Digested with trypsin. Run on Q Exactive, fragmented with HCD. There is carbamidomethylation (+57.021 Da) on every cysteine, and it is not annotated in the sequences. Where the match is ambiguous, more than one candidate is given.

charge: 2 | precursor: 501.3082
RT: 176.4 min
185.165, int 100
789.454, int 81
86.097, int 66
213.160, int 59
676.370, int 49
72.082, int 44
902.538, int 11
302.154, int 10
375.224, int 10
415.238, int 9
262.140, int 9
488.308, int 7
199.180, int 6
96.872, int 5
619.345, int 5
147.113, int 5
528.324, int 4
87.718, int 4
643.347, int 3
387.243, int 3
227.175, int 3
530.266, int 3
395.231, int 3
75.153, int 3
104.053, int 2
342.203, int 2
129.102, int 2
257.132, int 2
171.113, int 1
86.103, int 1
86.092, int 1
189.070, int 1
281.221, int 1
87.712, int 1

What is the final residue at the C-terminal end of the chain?
Lysine [K].

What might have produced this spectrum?
VLIGMLLDK - secure

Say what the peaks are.
72.08	imm. V
86.10	imm. L/I
104.05	imm. M
129.10	y1-18
147.11	y1
171.11	int(IG)
185.17	a2
189.07	int(GM)
199.18	int(LI-28)
213.16	b2
227.18	int(LI)
262.14	y2
302.15	int(IGM)
342.20	int(LLD)
375.22	y3
395.23	y7^2+
415.24	int(LIGM)
488.31	y4
619.35	y5
676.37	y6
789.45	y7
902.54	y8

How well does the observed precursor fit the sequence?
The m/z should be 501.3068 in theory, so the error is +2.8 ppm.

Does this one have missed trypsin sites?
Missed cleavages: none.

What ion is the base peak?
mz=185.165; ion=a2; description=the first 2 residues (VL), charge 1+, minus CO

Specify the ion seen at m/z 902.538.
Assignment for m/z 902.538: y8, i.e. the last 8 residues (LIGMLLDK), charge 1+.